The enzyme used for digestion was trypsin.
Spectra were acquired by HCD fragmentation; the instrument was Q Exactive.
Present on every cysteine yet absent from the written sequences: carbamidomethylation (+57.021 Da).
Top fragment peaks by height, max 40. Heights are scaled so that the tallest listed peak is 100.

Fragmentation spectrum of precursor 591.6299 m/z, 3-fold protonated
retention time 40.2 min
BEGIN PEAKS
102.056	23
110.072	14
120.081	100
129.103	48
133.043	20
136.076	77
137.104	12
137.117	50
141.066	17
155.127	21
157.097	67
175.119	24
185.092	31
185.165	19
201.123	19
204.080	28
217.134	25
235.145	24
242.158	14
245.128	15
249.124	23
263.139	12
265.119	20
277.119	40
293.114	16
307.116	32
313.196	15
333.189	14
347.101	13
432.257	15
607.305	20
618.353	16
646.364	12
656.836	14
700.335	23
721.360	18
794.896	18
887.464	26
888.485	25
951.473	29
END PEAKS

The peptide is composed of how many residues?
Its length is 16 residues.

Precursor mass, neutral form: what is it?
Take the m/z, subtract 1.00728, multiply what remains by 3, and you get 1771.868 Da.

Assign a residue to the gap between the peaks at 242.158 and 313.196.
The step is 71.038; alanine (A) has residue mass 71.037 and matches it.

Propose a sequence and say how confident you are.
SPFEVYVDK(+8)SQGDASK(+8)
Confidence: 0.99

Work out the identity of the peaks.
imm(E) = 102.06; imm(F) = 120.08; imm(Y) = 136.08; y1-H2O = 137.12; y1 = 155.13; a2 = 157.10; b2 = 185.09; internal-PF-CO = 217.13; internal-VY-CO = 235.15; y2 = 242.16; internal-PF = 245.13; internal-FE-CO = 249.12; internal-VY = 263.14; internal-FE = 277.12; y3 = 313.20; y11²⁺ = 607.31; y12²⁺ = 656.84; y7 = 700.34; y13²⁺ = 721.36; y14²⁺ = 794.90; y9 = 951.47

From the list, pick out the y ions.
y1, y2, y3, y7, y9, y11, y12, y13 and y14.